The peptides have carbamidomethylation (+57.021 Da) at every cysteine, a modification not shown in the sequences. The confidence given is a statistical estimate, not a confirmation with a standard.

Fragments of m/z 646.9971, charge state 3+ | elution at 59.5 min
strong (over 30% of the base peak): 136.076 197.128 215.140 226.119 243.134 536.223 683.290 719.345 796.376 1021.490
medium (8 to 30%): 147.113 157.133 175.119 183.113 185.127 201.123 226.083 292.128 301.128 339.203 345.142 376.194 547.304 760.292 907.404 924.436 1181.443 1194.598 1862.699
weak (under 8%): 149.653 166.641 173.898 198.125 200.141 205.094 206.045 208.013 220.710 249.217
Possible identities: {"ELLSGFVTAPQIFCSNR": "high, 99%"}
Modifications: only the fixed ones
Chemical formula: C86H135N23O26S
Theoretical neutral mass: 1937.9669 Da
Bonds covered: 8 of 16
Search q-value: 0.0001
Observed mass: 1937.969 Da
Order not shown by the fragments: E1-L2, L3-A9, S15-N16
Identified fragments:
- 1021.490: y8+
- 683.290: y5+
- 226.119: int. PQ
- 215.140: a2+
- 796.376: y6+
- 536.223: y4+
- 243.134: b2+
- 376.194: y3+
- 175.119: y1+
- 924.436: y7+
- 907.404: y7-NH3+
- 292.128: int. SGF
- 183.113: int. LS-H2O
- 339.203: int. PQI
- 201.123: int. LS
- 198.125: int. PQ-CO

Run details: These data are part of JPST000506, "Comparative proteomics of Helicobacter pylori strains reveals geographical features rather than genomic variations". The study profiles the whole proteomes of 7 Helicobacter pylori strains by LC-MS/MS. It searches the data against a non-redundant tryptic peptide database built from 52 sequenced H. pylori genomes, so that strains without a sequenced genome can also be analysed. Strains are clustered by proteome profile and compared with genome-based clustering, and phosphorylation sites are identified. Sample details: organism: Helicobacter pylori. Proteolysis: trypsin.